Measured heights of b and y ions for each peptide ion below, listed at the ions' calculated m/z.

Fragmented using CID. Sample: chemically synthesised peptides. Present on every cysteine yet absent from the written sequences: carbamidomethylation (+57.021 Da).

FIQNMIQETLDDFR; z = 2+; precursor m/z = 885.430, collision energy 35
(1622.784, 1) (y13) | (1595.741, 6) (b13) |
(1509.700, 7) (y12) | (1448.673, 13) (b12) |
(1381.642, 32) (y11) | (1333.646, 14) (b11) |
(1267.599, 16) (y10) | (1218.619, 14) (b10) |
(1136.558, 78) (y9) | (1105.535, 15) (b9) |
(1023.474, 100) (y8) | (1004.487, 22) (b8) |
(895.416, 43) (y7) | (875.444, 16) (b7) |
(811.896, 4) (y13 2+) | (766.373, 55) (y6) |
(755.354, 53) (y12 2+) | (747.386, 41) (b6) |
(691.324, 1) (y11 2+) | (665.325, 35) (y5) |
(634.303, 40) (y10 2+) | (634.302, 40) (b5) |
(568.783, 1) (y9 2+) | (552.241, 49) (y4) |
(512.241, 1) (y8 2+) | (503.261, 5) (b4) |
(437.214, 18) (y3) | (389.218, 11) (b3) |
(322.187, 30) (y2) | (261.160, 2) (b2)

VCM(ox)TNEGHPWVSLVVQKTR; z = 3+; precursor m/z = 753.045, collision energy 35
(1725.809, 1) (b15) | (1635.897, 1) (y14) |
(1626.740, 1) (b14) | (1527.672, 1) (b13) |
(1506.854, 1) (y13) | (1449.833, 1) (y12) |
(1414.588, 1) (b12) | (1327.556, 1) (b11) |
(1312.774, 6) (y11) | (1228.487, 1) (b10) |
(1215.721, 1) (y10) | (1079.530, 4) (y18 2+) |
(1042.009, 2) (b18 2+) | (1029.641, 6) (y9) |
(999.515, 100) (y17 2+) | (991.485, 11) (b17 2+) |
(945.355, 9) (b8) | (930.573, 15) (y8) |
(927.437, 16) (b16 2+) | (925.997, 49) (y16 2+) |
(875.473, 23) (y15 2+) | (863.408, 4) (b15 2+) |
(843.541, 6) (y7) | (818.452, 15) (y14 2+) |
(813.874, 4) (b14 2+) | (808.296, 1) (b7) |
(764.340, 4) (b13 2+) | (753.931, 1) (y13 2+) |
(730.457, 17) (y6) | (725.420, 23) (y12 2+) |
(707.798, 5) (b12 2+) | (664.282, 7) (b11 2+) |
(656.890, 42) (y11 2+) | (631.389, 16) (y5) |
(622.232, 5) (b5) | (614.747, 4) (b10 2+) |
(608.364, 2) (y10 2+) | (532.320, 6) (y4) |
(515.324, 2) (y9 2+) | (508.189, 2) (b4) |
(473.181, 1) (b8 2+) | (465.790, 3) (y8 2+) |
(422.274, 1) (y7 2+) | (407.142, 2) (b3) |
(404.262, 2) (y3) | (365.732, 1) (y6 2+) |
(316.198, 1) (y5 2+) | (276.167, 3) (y2) |
(266.664, 1) (y4 2+) | (260.106, 7) (b2)

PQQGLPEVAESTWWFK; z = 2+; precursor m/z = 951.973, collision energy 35
(1756.833, 1) (b15) | (1677.827, 6) (y14) |
(1609.765, 2) (b14) | (1549.769, 9) (y13) |
(1492.747, 2) (y12) | (1423.685, 2) (b13) |
(1379.663, 100) (y11) | (1282.610, 1) (y10) |
(1237.606, 1) (b12) | (1153.568, 6) (y9) |
(1136.558, 1) (b11) | (1054.499, 12) (y8) |
(1049.526, 3) (b10) | (983.462, 6) (y7) |
(920.484, 4) (b9) | (903.446, 1) (y15 2+) |
(854.420, 6) (y6) | (849.446, 5) (b8) |
(839.417, 3) (y14 2+) | (775.388, 1) (y13 2+) |
(767.388, 1) (y5) | (750.378, 2) (b7) |
(746.877, 1) (y12 2+) | (690.335, 2) (y11 2+) |
(666.340, 2) (y4) | (641.809, 1) (y10 2+) |
(621.336, 2) (b6) | (577.287, 1) (y9 2+) |
(524.283, 12) (b5) | (480.261, 3) (y3) |
(411.199, 2) (b4) | (354.177, 6) (b3) |
(294.181, 1) (y2)

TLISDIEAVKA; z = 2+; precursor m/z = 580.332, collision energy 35
(1070.609, 1) (b10) | (1058.609, 1) (y10) |
(945.525, 75) (y9) | (942.514, 100) (b9) |
(843.446, 9) (b8) | (832.441, 43) (y8) |
(772.409, 4) (b7) | (745.409, 9) (y7) |
(643.366, 5) (b6) | (630.382, 6) (y6) |
(535.808, 24) (b10 2+) | (530.282, 5) (b5) |
(517.298, 5) (y5) | (473.266, 18) (y9 2+) |
(415.255, 5) (b4) | (388.255, 6) (y4) |
(328.223, 13) (b3) | (317.218, 3) (y3) |
(259.153, 8) (y5 2+) | (218.150, 39) (y2) |
(215.139, 30) (b2)

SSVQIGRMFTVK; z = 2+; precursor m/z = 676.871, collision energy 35
(1265.703, 1) (y11) | (1206.630, 100) (b11) |
(1178.671, 15) (y10) | (1107.562, 69) (b10) |
(1079.603, 31) (y9) | (1006.514, 52) (b9) |
(951.544, 53) (y8) | (859.445, 27) (b8) |
(838.460, 99) (y7) | (781.439, 7) (y6) |
(728.405, 21) (b7) | (633.355, 18) (y11 2+) |
(625.338, 15) (y5) | (603.819, 6) (b11 2+) |
(589.839, 47) (y10 2+) | (572.304, 6) (b6) |
(554.284, 13) (b10 2+) | (540.305, 27) (y9 2+) |
(515.282, 11) (b5) | (503.761, 4) (b9 2+) |
(494.297, 16) (y4) | (476.276, 11) (y8 2+) |
(430.226, 1) (b8 2+) | (419.734, 1) (y7 2+) |
(402.198, 21) (b4) | (391.223, 2) (y6 2+) |
(364.706, 1) (b7 2+) | (347.229, 21) (y3) |
(274.140, 7) (b3) | (246.181, 16) (y2)

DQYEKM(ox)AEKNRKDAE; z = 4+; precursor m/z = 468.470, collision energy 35
(1335.669, 1) (y11) | (1060.538, 1) (y9) |
(1011.409, 1) (b8) | (989.501, 1) (y8) |
(882.366, 1) (b7) | (878.420, 1) (y14 2+) |
(860.458, 1) (y7) | (814.391, 1) (y13 2+) |
(811.329, 1) (b6) | (769.375, 1) (b12 2+) |
(732.859, 6) (y12 2+) | (732.363, 3) (y6) |
(705.328, 15) (b11 2+) | (668.338, 26) (y11 2+) |
(664.294, 4) (b5) | (627.277, 2) (b10 2+) |
(618.321, 3) (y5) | (604.290, 37) (y10 2+) |
(585.949, 25) (y14 3+) | (575.274, 21) (b14 3+) |
(570.255, 8) (b9 2+) | (551.595, 36) (b13 3+) |
(536.199, 13) (b4) | (530.773, 80) (y9 2+) |
(513.252, 6) (b12 3+) | (506.208, 2) (b8 2+) |
(495.254, 25) (y8 2+) | (488.909, 29) (y12 3+) |
(462.219, 3) (y4) | (445.894, 100) (y11 3+) |
(441.687, 15) (b7 2+) | (430.733, 68) (y7 2+) |
(418.520, 3) (b10 3+) | (407.156, 12) (b3) |
(406.168, 4) (b6 2+) | (403.196, 33) (y10 3+) |
(380.506, 2) (b9 3+) | (366.685, 5) (y6 2+) |
(354.184, 5) (y9 3+) | (334.124, 2) (y3) |
(332.650, 2) (b5 2+) | (330.505, 1) (y8 3+) |
(309.664, 1) (y5 2+) | (287.491, 10) (y7 3+) |
(244.093, 92) (b2) | (219.098, 12) (y2) |
(148.060, 10) (y1)

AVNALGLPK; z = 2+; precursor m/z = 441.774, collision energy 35
(811.504, 1) (y8) | (736.435, 1) (b8) |
(712.435, 100) (y7) | (639.382, 17) (b7) |
(598.392, 19) (y6) | (527.355, 26) (y5) |
(526.298, 5) (b6) | (469.277, 15) (b5) |
(414.271, 32) (y4) | (357.250, 15) (y3) |
(356.721, 28) (y7 2+) | (299.700, 1) (y6 2+) |
(285.156, 10) (b3) | (244.166, 30) (y2) |
(207.639, 1) (y4 2+) | (171.113, 23) (b2) |
(147.113, 1) (y1)

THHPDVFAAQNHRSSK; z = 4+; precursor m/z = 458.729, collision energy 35
(998.513, 1) (y9) | (976.464, 1) (b9) |
(927.476, 1) (y8) | (905.426, 1) (b8) |
(856.438, 1) (y7) | (843.398, 1) (b15 2+) |
(834.389, 1) (b7) | (797.398, 1) (y14 2+) |
(728.868, 3) (y13 2+) | (728.380, 3) (y6) |
(687.321, 9) (b6) | (680.342, 10) (y12 2+) |
(678.316, 1) (b12 2+) | (622.828, 39) (y11 2+) |
(614.337, 10) (y5) | (609.786, 1) (b11 2+) |
(588.253, 8) (b5) | (577.620, 7) (y15 3+) |
(573.294, 59) (y10 2+) | (533.591, 2) (b14 3+) |
(531.934, 13) (y14 3+) | (504.580, 2) (b13 3+) |
(499.760, 25) (y9 2+) | (488.735, 4) (b9 2+) |
(486.248, 83) (y13 3+) | (477.278, 2) (y4) |
(473.226, 1) (b4) | (464.241, 10) (y8 2+) |
(453.217, 100) (b8 2+) | (452.546, 1) (b12 3+) |
(417.698, 12) (b7 2+) | (406.860, 1) (b11 3+) |
(382.532, 18) (y10 3+) | (376.173, 33) (b3) |
(368.846, 1) (b10 3+) | (364.694, 2) (y6 2+) |
(344.164, 15) (b6 2+) | (333.509, 2) (y9 3+) |
(321.177, 2) (y3) | (309.830, 5) (y8 3+) |
(307.672, 1) (y5 2+) | (302.480, 1) (b8 3+) |
(294.630, 26) (b5 2+) | (286.151, 1) (y7 3+) |
(243.465, 1) (y6 3+) | (239.143, 12) (y4 2+) |
(239.114, 12) (b2) | (237.116, 1) (b4 2+) |
(234.145, 1) (y2) | (205.450, 1) (y5 3+) |
(196.756, 1) (b5 3+) | (188.590, 1) (b3 2+) |
(161.092, 1) (y3 2+) | (158.413, 1) (b4 3+) |
(147.113, 1) (y1)